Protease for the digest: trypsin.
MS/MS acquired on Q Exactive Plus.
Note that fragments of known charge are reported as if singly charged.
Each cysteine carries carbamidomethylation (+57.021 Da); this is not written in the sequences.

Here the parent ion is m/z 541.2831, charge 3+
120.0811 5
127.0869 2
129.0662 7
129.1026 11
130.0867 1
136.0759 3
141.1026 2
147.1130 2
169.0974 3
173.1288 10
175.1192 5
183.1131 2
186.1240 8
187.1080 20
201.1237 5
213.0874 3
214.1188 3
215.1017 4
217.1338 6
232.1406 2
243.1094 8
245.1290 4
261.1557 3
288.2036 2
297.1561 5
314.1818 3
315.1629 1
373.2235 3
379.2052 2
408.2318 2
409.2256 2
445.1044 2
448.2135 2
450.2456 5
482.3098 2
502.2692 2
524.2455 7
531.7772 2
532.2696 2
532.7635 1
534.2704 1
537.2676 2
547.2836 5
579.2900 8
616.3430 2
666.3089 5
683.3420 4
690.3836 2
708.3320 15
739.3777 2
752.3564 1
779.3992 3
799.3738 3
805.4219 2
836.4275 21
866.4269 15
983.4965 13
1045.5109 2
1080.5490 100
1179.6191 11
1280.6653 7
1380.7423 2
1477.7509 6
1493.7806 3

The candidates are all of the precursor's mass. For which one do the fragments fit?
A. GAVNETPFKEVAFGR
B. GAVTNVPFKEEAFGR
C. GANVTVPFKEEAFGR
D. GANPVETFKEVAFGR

The answer is C.

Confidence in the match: secure, 99%
What each peak is: 175.1192 [y1+]; 232.1406 [y2+]; 379.2052 [y3+]; 450.2456 [y4+]; 579.2900 [y5+]; 708.3320 [y6+]; 836.4275 [y7+]; 983.4965 [y8+]; 1080.5490 [y9+]; 1179.6191 [y10+]; 1280.6653 [y11+]; 1493.7806 [y13+]; 129.0662 [b2+]; 243.1094 [b3+]; 531.7772 [y9-H2O++]; 532.2696 [y9-NH3++]; 173.1288 [internal VT-CO]; 183.1131 [internal VT-H2O]; 186.1240 [internal NV-CO]; 201.1237 [internal VT]; 214.1188 [internal NV]; 217.1338 [internal PF-CO]; 245.1290 [internal PF]; 373.2235 [internal PFK]; 502.2692 [internal PFKE]; 120.0811 [immonium F]